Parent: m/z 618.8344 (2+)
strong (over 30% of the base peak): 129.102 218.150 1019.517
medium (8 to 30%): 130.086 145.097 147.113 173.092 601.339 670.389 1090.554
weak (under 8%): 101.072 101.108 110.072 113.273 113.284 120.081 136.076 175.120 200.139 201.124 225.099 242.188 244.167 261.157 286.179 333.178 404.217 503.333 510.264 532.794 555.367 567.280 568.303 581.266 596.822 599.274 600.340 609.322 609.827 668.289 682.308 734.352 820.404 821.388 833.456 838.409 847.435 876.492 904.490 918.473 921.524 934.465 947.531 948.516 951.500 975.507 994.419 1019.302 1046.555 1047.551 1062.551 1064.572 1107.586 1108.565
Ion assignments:
- K immonium, 101.108
- y1-H2O+, 129.102
- y1-NH3+, 130.086
- Y immonium, 136.076
- a2+, 145.097
- y1+, 147.113
- b2+, 173.092
- y2-H2O+, 200.139
- y2-NH3+, 201.124
- y2+, 218.150
- b3+, 286.179
- y3+, 333.178
- y4+, 404.217
- b9++, 510.264
- y9++, 532.794
- b5+, 555.367
- y5+, 567.280
- y10++, 568.303
- parent-H2O++, 609.827
- b6+, 670.389
- y6+, 682.308
- y7-H2O+, 820.404
- y7-NH3+, 821.388
- b7+, 833.456
- y7+, 838.409
- a8+, 876.492
- b8+, 904.490
- y8-NH3+, 934.465
- y8+, 951.500
- b9+, 1019.517
- y9-H2O+, 1046.555
- y9-NH3+, 1047.551
- y9+, 1064.572
- b10+, 1090.554
Possible peptides:
  TALIRDYADAK (prob. 99%)
Intensity explained: 79%; Backbone bonds with an ion: 10 of 10; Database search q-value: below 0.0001; Source protein: Coenzyme gamma-F420-2:alpha-L-glutamate ligase (cofF, Q6M0U8); Residues: 111-121; Taxon: Methanococcus maripaludis

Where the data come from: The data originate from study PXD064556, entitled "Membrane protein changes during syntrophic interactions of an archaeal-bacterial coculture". The study's record names Nitratidesulfovibrio vulgaris str. Hildenborough and Methanococcus maripaludis S2. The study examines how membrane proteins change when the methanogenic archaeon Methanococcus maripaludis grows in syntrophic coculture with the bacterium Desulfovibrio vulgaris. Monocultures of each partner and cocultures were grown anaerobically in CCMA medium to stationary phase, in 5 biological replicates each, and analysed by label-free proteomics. The peptides result from digestion with trypsin. Data were collected with HCD fragmentation on Orbitrap Exploris 480.